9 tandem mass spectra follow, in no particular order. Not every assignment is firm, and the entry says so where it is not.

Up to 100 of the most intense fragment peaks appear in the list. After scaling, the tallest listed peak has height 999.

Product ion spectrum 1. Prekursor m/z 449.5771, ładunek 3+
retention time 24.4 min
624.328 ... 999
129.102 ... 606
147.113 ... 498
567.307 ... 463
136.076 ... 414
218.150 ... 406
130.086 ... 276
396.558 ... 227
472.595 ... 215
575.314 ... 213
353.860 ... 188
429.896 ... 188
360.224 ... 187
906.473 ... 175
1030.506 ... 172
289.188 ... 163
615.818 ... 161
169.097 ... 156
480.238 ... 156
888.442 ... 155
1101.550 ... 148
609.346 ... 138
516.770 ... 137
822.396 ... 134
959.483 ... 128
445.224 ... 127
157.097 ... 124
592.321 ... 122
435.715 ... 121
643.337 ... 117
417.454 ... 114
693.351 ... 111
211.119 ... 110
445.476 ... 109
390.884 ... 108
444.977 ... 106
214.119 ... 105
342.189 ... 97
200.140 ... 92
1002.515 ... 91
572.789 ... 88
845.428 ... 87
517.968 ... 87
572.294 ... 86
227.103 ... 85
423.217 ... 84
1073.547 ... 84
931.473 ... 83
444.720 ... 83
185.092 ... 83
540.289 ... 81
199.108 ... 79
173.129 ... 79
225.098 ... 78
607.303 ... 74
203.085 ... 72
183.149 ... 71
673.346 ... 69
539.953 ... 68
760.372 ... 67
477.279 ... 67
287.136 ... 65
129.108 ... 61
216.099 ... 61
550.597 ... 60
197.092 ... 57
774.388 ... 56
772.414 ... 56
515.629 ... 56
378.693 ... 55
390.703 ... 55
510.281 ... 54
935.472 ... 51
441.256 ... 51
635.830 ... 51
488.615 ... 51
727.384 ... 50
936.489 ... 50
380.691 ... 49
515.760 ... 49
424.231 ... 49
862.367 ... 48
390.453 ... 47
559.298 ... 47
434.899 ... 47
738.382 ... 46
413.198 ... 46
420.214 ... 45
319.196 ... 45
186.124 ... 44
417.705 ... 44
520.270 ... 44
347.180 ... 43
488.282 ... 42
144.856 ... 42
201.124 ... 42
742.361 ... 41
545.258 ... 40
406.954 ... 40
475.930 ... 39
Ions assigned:
m/z 129.102: y1-H2O
m/z 130.086: y1-NH3
m/z 136.076: imm Y
m/z 147.113: y1
m/z 169.097: PA internal
m/z 186.124: a2
m/z 197.092: b2-NH3
m/z 200.140: y2-H2O
m/z 201.124: y2-NH3
m/z 214.119: b2
m/z 216.099: SQ internal
m/z 218.150: y2
m/z 287.136: SQA internal
m/z 289.188: y3
m/z 342.189: NAR internal
m/z 360.224: y4
m/z 424.231: b4-NH3
m/z 441.256: b4
m/z 445.224: y9-NH3^2
m/z 488.282: y5
m/z 567.307: y11^2
m/z 575.314: y6
m/z 592.321: b6-NH3
m/z 609.346: b6
m/z 615.818: y12-NH3^2
m/z 624.328: y12^2
m/z 738.382: y7
m/z 772.414: b7
m/z 906.473: y9
First choice: VNARPAYSQAAAK
Confidence in the match: 0.99
Intensity explained: 50%
Taxon: Trichoplusia ni
Residues the ladder does not order: A3-R4, P5-A6

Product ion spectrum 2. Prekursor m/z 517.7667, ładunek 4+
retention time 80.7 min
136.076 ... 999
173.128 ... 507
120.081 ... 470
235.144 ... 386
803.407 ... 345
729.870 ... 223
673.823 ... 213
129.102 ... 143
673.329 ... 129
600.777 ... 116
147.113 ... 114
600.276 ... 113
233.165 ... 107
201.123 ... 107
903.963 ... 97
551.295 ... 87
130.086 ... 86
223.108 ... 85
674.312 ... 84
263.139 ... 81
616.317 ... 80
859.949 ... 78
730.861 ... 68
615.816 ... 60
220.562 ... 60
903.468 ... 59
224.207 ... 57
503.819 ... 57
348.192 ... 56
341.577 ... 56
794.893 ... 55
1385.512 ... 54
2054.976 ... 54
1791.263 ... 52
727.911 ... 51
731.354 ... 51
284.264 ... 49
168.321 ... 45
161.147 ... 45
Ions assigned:
m/z 120.081: imm F
m/z 129.102: y1-H2O
m/z 130.086: y1-NH3
m/z 136.076: imm Y
m/z 147.113: y1
m/z 173.128: SL-CO internal
m/z 201.123: SL internal
m/z 235.144: a2
m/z 263.139: b2
m/z 348.192: SLF internal
m/z 551.295: y8^2
m/z 615.816: y9^2
m/z 616.317: y9^2 isotope
m/z 673.329: y10^2
m/z 729.870: y11^2
m/z 794.893: y12-NH3^2
m/z 803.407: y12^2
m/z 859.949: y13^2
m/z 903.468: y14^2
m/z 903.963: y14^2 isotope
First choice: VYSLFLDEH[Carbamidomethyl]RSEQFLK
Confidence in the match: 0.50
Alternative assignments: VYSLFLDEHRSE[Carbamidomethyl]QFLK (0.15)

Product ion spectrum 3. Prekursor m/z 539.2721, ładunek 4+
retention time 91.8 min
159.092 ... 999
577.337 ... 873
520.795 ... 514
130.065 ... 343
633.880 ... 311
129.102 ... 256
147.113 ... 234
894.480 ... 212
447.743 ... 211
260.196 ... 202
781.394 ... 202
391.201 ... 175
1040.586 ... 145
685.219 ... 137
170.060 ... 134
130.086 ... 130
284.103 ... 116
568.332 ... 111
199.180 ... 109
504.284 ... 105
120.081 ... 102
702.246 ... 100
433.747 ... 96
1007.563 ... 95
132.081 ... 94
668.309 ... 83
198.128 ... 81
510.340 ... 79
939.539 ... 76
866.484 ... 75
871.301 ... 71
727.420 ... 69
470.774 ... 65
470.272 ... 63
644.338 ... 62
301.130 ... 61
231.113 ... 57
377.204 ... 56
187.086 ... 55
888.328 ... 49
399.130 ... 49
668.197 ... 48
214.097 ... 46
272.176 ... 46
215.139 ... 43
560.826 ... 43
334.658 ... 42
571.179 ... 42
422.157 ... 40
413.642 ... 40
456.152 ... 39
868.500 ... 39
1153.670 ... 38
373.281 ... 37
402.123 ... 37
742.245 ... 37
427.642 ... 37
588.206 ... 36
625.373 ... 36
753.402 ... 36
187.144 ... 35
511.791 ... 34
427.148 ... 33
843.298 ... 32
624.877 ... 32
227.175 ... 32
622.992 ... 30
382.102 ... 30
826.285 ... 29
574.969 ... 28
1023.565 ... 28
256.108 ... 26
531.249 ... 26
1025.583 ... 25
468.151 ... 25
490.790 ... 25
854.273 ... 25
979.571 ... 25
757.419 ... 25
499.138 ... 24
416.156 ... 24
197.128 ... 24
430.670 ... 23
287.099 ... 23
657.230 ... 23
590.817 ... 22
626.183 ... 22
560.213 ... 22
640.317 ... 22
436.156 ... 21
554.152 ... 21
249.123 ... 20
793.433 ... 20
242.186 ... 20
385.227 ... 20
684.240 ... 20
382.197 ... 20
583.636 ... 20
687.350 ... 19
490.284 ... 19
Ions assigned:
m/z 129.102: y1-H2O
m/z 130.086: y1-NH3
m/z 147.113: y1
m/z 159.092: imm W
m/z 187.144: y3^2
m/z 197.128: IT-H2O internal
m/z 199.180: LI-CO internal
m/z 215.139: IT internal
m/z 227.175: LI internal
m/z 242.186: y2-H2O
m/z 260.196: y2
m/z 284.103: b2-NH3
m/z 287.099: N[Deamidated]GN internal
m/z 301.130: b2
m/z 373.281: y3
m/z 385.227: y10^3
m/z 399.130: b3-NH3
m/z 402.123: NDN[Deamidated]G internal
m/z 416.156: b3
m/z 470.272: y8^2
m/z 470.774: y8^2 isotope
m/z 510.340: y4
m/z 511.791: y9-H2O^2
m/z 520.795: y9^2
m/z 560.213: a5
m/z 568.332: y10-H2O^2
m/z 571.179: b5-NH3
m/z 577.337: y10^2
m/z 588.206: b5
m/z 624.877: y11-H2O^2
m/z 625.373: y11-H2O^2 isotope
m/z 633.880: y11^2
m/z 684.240: b6-H2O
m/z 685.219: b6-NH3
m/z 702.246: b6
m/z 868.500: y7
m/z 871.301: b7-NH3
m/z 888.328: b7
m/z 939.539: y8
m/z 1023.565: y9-NH3
m/z 1040.586: y9
m/z 1153.670: y10
First choice: WNDN[Deamidated]GNWLITASRDHLLK
Confidence in the match: 0.90
Intensity explained: 61%
Taxon: Trichoplusia ni
Residues the ladder does not order: W1-N2, N4-G5, S12-D14

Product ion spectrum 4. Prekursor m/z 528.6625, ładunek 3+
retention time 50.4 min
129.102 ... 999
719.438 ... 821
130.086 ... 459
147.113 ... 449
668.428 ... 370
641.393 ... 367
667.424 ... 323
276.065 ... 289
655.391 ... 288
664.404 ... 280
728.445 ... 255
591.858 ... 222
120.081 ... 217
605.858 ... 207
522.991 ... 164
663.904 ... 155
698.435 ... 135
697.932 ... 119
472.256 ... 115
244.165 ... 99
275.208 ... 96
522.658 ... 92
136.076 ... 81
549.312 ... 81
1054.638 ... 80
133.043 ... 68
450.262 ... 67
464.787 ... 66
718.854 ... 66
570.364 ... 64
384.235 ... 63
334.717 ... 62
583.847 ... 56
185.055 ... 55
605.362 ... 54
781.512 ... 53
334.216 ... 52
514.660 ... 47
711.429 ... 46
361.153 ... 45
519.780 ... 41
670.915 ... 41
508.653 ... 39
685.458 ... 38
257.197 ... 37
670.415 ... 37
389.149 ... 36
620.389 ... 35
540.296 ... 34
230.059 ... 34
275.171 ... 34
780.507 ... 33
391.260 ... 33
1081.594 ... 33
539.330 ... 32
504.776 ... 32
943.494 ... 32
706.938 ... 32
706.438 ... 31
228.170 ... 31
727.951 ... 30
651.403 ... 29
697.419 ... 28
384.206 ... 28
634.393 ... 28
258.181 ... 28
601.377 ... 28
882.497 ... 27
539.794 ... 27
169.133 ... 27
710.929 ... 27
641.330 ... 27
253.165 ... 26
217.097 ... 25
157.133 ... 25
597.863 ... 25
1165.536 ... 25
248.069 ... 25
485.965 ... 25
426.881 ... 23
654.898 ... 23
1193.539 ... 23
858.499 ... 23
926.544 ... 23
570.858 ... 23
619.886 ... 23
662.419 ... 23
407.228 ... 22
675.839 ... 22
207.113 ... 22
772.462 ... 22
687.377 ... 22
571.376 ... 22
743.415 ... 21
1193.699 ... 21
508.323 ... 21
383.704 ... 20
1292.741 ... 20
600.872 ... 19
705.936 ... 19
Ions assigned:
m/z 129.102: y1-H2O
m/z 130.086: y1-NH3
m/z 136.076: imm Y
m/z 147.113: y1
m/z 257.197: y2-H2O
m/z 258.181: y2-NH3
m/z 275.208: y2
m/z 334.717: y6-NH3^2
m/z 384.235: b3
m/z 450.262: b7^2
m/z 522.658: p-H2O^3
m/z 522.991: p-NH3^3
m/z 549.312: b9^2
m/z 571.376: y5-NH3
m/z 600.872: y10^2
m/z 601.377: y10^2 isotope
m/z 605.858: b10^2
m/z 655.391: b11^2
m/z 668.428: y6-NH3
m/z 670.415: y11-NH3^2
m/z 670.915: y11-NH3^2 isotope
m/z 685.458: y6
m/z 710.929: b12-NH3^2
m/z 711.429: b12-NH3^2 isotope
m/z 719.438: b12^2
m/z 743.415: b6
m/z 882.497: b7-NH3
m/z 1292.741: b11-NH3
First choice: [Carbamyl]-AIRPVYRPTIVKK
Confidence in the match: 0.40

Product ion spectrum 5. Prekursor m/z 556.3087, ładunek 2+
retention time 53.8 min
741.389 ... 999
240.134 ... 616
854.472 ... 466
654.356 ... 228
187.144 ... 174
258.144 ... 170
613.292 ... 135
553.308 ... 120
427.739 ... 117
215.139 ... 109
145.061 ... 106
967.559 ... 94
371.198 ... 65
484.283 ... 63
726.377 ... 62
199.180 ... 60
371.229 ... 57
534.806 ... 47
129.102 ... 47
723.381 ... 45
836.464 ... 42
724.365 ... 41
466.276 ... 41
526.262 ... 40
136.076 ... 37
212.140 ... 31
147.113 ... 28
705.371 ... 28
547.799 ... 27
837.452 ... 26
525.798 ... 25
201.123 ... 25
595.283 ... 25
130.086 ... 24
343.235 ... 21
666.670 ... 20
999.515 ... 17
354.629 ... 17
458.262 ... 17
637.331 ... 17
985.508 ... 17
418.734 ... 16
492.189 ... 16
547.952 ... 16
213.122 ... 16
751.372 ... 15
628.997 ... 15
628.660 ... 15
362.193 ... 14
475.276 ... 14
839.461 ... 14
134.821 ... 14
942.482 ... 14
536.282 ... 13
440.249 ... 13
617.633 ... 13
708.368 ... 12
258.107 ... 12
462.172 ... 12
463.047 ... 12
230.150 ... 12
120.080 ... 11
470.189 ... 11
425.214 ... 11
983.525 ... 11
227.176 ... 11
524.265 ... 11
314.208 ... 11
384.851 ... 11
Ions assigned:
m/z 136.076: imm Y
m/z 145.061: b1
m/z 199.180: LL-CO internal
m/z 201.123: LS internal
m/z 227.176: LL internal
m/z 230.150: a2
m/z 240.134: b2-H2O
m/z 258.144: b2
m/z 314.208: LLS internal
m/z 343.235: a3
m/z 362.193: y6-H2O^2
m/z 371.198: y6^2
m/z 371.229: b3
m/z 418.734: y7-H2O^2
m/z 427.739: y7^2
m/z 440.249: b4-H2O
m/z 458.262: b4
m/z 466.276: y3
m/z 475.276: y8-H2O^2
m/z 484.283: y8^2
m/z 547.799: p-NH3^2
m/z 637.331: y5-NH3
m/z 654.356: y5
m/z 723.381: y6-H2O
m/z 724.365: y6-NH3
m/z 741.389: y6
m/z 836.464: y7-H2O
m/z 837.452: y7-NH3
m/z 854.472: y7
m/z 967.559: y8
First choice: [Carbamyl]-TLLSSTYKR
Confidence in the match: 0.75

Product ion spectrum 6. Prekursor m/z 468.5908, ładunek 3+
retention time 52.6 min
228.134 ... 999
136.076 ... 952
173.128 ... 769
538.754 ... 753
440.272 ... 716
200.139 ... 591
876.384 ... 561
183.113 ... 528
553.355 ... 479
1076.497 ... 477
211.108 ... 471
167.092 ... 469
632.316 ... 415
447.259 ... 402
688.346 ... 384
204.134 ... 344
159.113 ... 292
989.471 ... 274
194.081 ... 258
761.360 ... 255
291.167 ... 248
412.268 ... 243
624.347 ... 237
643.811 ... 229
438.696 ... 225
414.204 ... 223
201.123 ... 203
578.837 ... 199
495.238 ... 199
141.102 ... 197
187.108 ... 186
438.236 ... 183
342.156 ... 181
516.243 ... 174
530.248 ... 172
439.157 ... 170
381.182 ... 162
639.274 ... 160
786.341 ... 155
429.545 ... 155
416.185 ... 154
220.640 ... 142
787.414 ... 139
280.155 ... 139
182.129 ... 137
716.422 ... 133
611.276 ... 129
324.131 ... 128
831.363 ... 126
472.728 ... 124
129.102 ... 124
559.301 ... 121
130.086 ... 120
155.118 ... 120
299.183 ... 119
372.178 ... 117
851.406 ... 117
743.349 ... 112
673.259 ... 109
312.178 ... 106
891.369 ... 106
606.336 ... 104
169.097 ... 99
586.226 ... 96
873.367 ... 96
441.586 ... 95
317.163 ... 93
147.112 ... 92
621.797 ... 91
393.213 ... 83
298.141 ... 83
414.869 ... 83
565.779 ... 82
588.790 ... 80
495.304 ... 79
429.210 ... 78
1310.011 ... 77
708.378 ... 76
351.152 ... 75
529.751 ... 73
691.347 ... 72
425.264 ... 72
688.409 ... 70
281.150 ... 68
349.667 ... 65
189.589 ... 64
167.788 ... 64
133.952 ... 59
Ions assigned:
m/z 129.102: y1-H2O
m/z 130.086: y1-NH3
m/z 136.076: imm Y
m/z 147.112: y1
m/z 220.640: y3^2
m/z 280.155: b4^2
m/z 299.183: b2
m/z 412.268: b3
m/z 440.272: y3
m/z 447.259: p-CH4SO^3
m/z 495.304: b4-CH4SO
m/z 553.355: y4
m/z 559.301: b4
m/z 624.347: b5-CH4SO
m/z 688.346: b5
m/z 716.422: y5
m/z 787.414: b6-CH4SO
m/z 851.406: b6
First choice: [Carbamyl]-RVLM[Oxidation]EYIHRK
Confidence in the match: 0.80

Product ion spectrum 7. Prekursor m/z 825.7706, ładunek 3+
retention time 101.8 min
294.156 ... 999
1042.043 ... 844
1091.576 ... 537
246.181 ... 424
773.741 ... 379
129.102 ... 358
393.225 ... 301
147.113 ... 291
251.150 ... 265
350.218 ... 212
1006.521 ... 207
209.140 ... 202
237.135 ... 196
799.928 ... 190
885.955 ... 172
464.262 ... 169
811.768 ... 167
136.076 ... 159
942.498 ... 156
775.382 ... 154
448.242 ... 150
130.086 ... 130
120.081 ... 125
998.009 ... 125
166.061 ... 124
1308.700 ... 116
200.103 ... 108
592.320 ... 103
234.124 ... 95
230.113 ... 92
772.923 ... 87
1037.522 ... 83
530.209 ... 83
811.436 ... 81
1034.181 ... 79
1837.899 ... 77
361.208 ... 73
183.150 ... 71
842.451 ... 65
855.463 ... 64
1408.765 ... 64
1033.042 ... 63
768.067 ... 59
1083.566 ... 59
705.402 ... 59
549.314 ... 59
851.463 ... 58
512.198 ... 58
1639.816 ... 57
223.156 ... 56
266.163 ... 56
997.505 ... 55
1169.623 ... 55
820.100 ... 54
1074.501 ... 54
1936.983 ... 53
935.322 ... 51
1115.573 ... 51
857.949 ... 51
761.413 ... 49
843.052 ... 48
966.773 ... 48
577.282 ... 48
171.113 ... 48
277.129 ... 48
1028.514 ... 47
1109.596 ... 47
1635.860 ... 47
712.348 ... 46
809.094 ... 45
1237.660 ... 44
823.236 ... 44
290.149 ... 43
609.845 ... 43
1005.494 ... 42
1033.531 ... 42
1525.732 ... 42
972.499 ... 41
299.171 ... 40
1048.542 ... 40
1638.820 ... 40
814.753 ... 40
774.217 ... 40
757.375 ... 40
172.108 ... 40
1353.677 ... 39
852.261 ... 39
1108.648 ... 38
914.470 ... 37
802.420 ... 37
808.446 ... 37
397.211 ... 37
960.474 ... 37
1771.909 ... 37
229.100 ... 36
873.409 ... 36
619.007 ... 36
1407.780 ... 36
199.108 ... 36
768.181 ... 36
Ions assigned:
m/z 129.102: a1
m/z 130.086: y1-NH3
m/z 147.113: y1
m/z 171.113: VA internal
m/z 172.108: AQ-CO internal
m/z 199.108: PT internal
m/z 200.103: AQ internal
m/z 209.140: HV-CO internal
m/z 237.135: HV internal
m/z 246.181: y2
m/z 266.163: a2
m/z 294.156: b2
m/z 299.171: VAQ internal
m/z 361.208: y3
m/z 393.225: b3
m/z 448.242: y4
m/z 464.262: b4
m/z 530.209: PTESD internal
m/z 577.282: y5
m/z 592.320: b5
m/z 705.402: b6
m/z 757.375: y7-H2O
m/z 773.741: y22^3
m/z 775.382: y7
m/z 799.928: y15^2
m/z 820.100: p-NH3^3
m/z 842.451: b16-NH3^2
m/z 885.955: y17^2
m/z 942.498: y18^2
m/z 998.009: y19-NH3^2
m/z 1006.521: y19^2
m/z 1033.042: y20-H2O^2
m/z 1033.531: y20-NH3^2
m/z 1042.043: y20^2
m/z 1074.501: y10
m/z 1091.576: y21^2
m/z 1115.573: b21^2
First choice: [Carbamyl]-IHVAQIGDALRALGQNPTESDVK
Confidence in the match: 0.70

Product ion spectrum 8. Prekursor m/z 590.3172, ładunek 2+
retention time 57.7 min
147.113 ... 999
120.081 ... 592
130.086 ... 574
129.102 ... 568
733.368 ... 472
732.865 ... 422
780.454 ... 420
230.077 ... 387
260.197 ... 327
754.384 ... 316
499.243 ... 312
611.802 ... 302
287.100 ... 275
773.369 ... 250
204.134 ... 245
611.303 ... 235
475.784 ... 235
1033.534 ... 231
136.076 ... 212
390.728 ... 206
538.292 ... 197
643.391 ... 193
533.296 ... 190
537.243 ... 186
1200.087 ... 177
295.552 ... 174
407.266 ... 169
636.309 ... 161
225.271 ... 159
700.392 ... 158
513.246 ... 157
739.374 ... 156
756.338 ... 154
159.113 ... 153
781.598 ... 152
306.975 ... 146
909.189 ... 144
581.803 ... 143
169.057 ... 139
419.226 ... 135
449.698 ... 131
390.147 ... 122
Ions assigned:
m/z 120.081: imm F
m/z 129.102: y1-H2O
m/z 130.086: y1-NH3
m/z 147.113: y1
m/z 230.077: b2
m/z 260.197: y2
m/z 287.100: b3
m/z 390.728: y6^2
m/z 407.266: y3
m/z 475.784: y8^2
m/z 533.296: y9^2
m/z 537.243: b5
m/z 581.803: p-NH3^2
m/z 636.309: b6
m/z 643.391: y5
m/z 756.338: b7-NH3
m/z 773.369: b7
m/z 780.454: y6
m/z 1033.534: b9
First choice: NDGLHVHFLK
Confidence in the match: 0.99
Intensity explained: 57%
Taxon: Trichoplusia ni
Termini: one end was not made by the enzyme
Residues the ladder does not order: none

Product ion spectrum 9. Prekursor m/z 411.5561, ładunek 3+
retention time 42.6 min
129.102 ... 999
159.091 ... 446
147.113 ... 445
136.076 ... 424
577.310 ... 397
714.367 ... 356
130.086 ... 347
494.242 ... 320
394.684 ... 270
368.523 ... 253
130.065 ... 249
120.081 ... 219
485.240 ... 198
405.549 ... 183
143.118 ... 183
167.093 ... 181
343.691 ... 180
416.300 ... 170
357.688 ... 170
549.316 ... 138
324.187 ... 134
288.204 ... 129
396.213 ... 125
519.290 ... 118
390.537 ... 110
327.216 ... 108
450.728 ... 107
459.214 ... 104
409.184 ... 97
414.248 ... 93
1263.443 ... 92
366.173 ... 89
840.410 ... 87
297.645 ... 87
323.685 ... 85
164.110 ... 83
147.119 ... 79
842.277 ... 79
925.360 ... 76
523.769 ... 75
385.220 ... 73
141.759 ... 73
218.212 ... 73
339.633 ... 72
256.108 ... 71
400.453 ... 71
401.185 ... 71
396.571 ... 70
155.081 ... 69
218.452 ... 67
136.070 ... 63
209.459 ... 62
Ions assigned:
m/z 129.102: y1-H2O
m/z 130.086: y1-NH3
m/z 136.076: imm Y
m/z 143.118: a1
m/z 147.113: y1
m/z 159.091: imm W
m/z 164.110: b2^2
m/z 327.216: b2
m/z 357.688: b5^2
m/z 405.549: p-H2O^3
m/z 414.248: b3
m/z 450.728: b6^2
m/z 485.240: b7-H2O^2
m/z 494.242: b7^2
m/z 519.290: y4
m/z 549.316: a4
m/z 577.310: b4
m/z 714.367: b5
First choice: [Carbamidomethyl]-LRSYHWSVK
Confidence in the match: 0.70

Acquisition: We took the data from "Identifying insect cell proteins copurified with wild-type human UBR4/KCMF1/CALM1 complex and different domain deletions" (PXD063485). The biological source of the sample is Trichoplusia ni. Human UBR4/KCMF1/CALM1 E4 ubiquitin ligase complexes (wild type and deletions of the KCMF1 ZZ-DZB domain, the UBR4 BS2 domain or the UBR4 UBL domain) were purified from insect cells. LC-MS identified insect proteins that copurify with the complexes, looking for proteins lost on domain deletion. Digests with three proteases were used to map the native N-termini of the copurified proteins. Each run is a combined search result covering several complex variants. Sample conditions: strain: High Five cells; material: purified recombinant human UBR4/KCMF1/CALM1 complex with copurified insect proteins; extract: HisTrap affinity and size-exclusion purification. Peptides were generated by digestion with trypsin. Instrument = Orbitrap Exploris 480; fragmentation = HCD.